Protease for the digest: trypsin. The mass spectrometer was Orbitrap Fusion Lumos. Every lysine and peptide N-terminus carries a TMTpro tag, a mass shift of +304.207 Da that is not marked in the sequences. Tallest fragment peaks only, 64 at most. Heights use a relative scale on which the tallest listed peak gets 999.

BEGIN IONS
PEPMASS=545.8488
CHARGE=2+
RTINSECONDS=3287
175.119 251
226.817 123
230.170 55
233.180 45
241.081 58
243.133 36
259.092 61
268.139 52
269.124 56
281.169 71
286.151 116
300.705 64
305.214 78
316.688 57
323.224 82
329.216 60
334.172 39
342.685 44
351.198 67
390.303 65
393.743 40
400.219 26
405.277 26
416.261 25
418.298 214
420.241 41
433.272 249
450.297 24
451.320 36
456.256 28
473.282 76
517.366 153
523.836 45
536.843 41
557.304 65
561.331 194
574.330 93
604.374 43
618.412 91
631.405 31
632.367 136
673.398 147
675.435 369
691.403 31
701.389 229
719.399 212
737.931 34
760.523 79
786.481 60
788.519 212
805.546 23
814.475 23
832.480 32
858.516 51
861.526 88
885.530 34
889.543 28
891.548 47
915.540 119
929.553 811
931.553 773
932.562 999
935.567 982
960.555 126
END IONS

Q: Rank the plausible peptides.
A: LVTGLQR, 0.99

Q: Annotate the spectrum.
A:
mz,ion
175.119,y1
286.151,y2-NH3
305.214,cleaved tag
390.303,a1
400.219,int. TGLQ
416.261,y3
418.298,b1
456.256,y4-NH3
473.282,y4
517.366,b2
536.843,precursor-H2O^2
557.304,y5-NH3
574.330,y5
618.412,b3
673.398,y6
675.435,b4
760.523,a5
788.519,b5

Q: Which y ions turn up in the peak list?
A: y1, y3, y4, y5 and y6.

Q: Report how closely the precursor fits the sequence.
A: We calculate m/z 545.8488, so the error is 0.0 ppm.

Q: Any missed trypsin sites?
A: It has none.

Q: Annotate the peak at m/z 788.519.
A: Peak at m/z 788.519, assigned b5: the first 5 residues (LVTGL), charge 1+.